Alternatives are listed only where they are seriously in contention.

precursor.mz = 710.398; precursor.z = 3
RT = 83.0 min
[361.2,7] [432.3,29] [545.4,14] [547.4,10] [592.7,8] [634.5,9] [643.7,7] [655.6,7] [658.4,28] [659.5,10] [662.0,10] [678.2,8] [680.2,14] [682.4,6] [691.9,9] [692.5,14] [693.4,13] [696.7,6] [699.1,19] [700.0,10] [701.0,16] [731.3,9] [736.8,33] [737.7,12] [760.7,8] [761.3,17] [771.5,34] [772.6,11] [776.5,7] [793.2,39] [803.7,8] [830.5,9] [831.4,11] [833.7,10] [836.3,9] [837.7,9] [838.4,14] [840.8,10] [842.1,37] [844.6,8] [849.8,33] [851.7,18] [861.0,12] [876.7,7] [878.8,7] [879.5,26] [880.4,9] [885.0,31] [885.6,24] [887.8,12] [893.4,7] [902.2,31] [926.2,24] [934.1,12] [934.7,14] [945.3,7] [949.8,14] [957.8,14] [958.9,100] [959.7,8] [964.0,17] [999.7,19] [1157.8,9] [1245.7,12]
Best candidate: NVLTSSEIQSADIIILAVDK [confident]
Calculated monoisotopic mass: 2128.1627 Da; Intensity explained: 51%; Backbone bonds with an ion: 14 of 19; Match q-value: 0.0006; Protein match: PTS system, fructose-specific IIC component (SAMN02745229_00588, A0A1M5TQ28); Location: 214-233; Neutral mass: 2128.172 Da
Peaks accounted for:
[361.2,7] [y3] [432.3,29] [y4] [545.4,14] [y5] [547.4,10] [n/a] [592.7,8] [n/a] [634.5,9] [y12-H2O 2+] [643.7,7] [y12 2+] [655.6,7] [n/a] [658.4,28] [y6] [659.5,10] [y6 isotope] [662.0,10] [n/a] [678.2,8] [n/a] [680.2,14] [b13 2+] [682.4,6] [n/a] [691.9,9] [n/a] [692.5,14] [n/a] [693.4,13] [n/a] [696.7,6] [n/a] [699.1,19] [n/a] [700.0,10] [n/a] [701.0,16] [n/a] [731.3,9] [b7] [736.8,33] [b14 2+] [737.7,12] [n/a] [760.7,8] [n/a] [761.3,17] [n/a] [771.5,34] [y7] [772.6,11] [y7 isotope] [776.5,7] [n/a] [793.2,39] [b15 2+] [803.7,8] [n/a] [830.5,9] [n/a] [831.4,11] [n/a] [833.7,10] [n/a] [836.3,9] [n/a] [837.7,9] [n/a] [838.4,14] [n/a] [840.8,10] [n/a] [842.1,37] [n/a] [844.6,8] [b8] [849.8,33] [b16 2+] [851.7,18] [y16 2+] [861.0,12] [n/a] [876.7,7] [n/a] [878.8,7] [n/a] [879.5,26] [n/a] [880.4,9] [n/a] [885.0,31] [b17 2+] [885.6,24] [n/a] [887.8,12] [n/a] [893.4,7] [n/a] [902.2,31] [y17 2+] [926.2,24] [n/a] [934.1,12] [n/a] [934.7,14] [b18 2+] [945.3,7] [n/a] [949.8,14] [n/a] [957.8,14] [n/a] [958.9,100] [y18 2+] [959.7,8] [n/a] [964.0,17] [n/a] [999.7,19] [y9] [1157.8,9] [y11] [1245.7,12] [b12]

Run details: Proteolysis was carried out with trypsin. Note that fragmentation was by CID. Expect fragment mass errors of up to 0.5 m/z.